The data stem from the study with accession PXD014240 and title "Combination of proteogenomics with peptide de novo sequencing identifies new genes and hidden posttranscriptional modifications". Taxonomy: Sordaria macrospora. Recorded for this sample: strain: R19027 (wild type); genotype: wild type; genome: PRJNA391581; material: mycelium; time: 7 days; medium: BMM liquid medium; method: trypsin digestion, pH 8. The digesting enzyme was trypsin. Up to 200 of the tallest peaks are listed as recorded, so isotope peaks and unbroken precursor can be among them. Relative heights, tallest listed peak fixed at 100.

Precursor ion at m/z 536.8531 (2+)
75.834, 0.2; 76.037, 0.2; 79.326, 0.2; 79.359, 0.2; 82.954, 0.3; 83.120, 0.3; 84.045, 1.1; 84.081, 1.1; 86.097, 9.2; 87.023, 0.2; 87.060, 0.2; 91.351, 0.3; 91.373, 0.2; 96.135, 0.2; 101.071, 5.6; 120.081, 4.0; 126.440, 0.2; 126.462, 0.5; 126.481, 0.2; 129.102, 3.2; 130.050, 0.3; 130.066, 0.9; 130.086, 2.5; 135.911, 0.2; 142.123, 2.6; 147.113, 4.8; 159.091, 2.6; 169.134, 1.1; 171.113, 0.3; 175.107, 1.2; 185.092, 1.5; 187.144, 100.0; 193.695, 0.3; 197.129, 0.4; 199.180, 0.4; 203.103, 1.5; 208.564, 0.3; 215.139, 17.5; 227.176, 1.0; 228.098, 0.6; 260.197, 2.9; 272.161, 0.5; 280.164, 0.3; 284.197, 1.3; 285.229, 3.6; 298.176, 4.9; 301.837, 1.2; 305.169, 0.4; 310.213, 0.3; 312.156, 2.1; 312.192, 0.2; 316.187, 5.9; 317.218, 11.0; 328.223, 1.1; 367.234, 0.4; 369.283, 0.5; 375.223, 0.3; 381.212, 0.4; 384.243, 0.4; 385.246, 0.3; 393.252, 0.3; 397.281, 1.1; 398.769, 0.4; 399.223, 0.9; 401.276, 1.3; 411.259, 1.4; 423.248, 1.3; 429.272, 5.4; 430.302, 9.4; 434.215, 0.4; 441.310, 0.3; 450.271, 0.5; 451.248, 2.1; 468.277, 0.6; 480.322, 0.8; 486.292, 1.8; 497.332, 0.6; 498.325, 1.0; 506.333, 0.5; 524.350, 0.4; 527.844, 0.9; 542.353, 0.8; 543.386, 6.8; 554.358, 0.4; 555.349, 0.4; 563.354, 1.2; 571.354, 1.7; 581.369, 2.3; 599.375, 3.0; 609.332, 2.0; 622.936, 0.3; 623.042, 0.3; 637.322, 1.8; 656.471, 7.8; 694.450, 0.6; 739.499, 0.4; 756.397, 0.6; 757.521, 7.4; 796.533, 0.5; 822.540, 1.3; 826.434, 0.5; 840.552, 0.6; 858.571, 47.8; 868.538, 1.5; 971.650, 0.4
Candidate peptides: {"TITTLLIGLK": "very strong, 99%"}
Monoisotopic mass: 1071.6903 Da
Intensity explained: 80%
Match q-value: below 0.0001
Taxon: Sordaria macrospora
Precursor neutral mass: 1071.692 Da
Peak identities:
  147.113 y1 +K
  260.197 y2 +L
  317.218 y3 +G
  430.302 y4 +I
  543.386 y5 +L
  656.471 y6 +L
  757.521 y7 +T
  858.571 y8 +T
  971.650 y9 +I
  215.139 b2 +TI
  316.187 b3 +T
  129.102 y1-18
  130.086 y1-17
  840.552 y8-18
  197.129 b2-18
  298.176 b3-18
  399.223 b4-18
  187.144 a2
  527.844 p-18^2
  171.113 internal-IG
  175.107 internal-TT-28
  185.092 internal-TT-18
  199.180 internal-LL-28
  203.103 internal-TT
  227.176 internal-LL
  284.197 internal-LIG
  310.213 internal-TLL-18
  328.223 internal-TLL
  397.281 internal-LLIG
  429.272 internal-ITTL
  441.310 internal-TLLI
  84.081 immonium K-17
  86.097 immonium L/I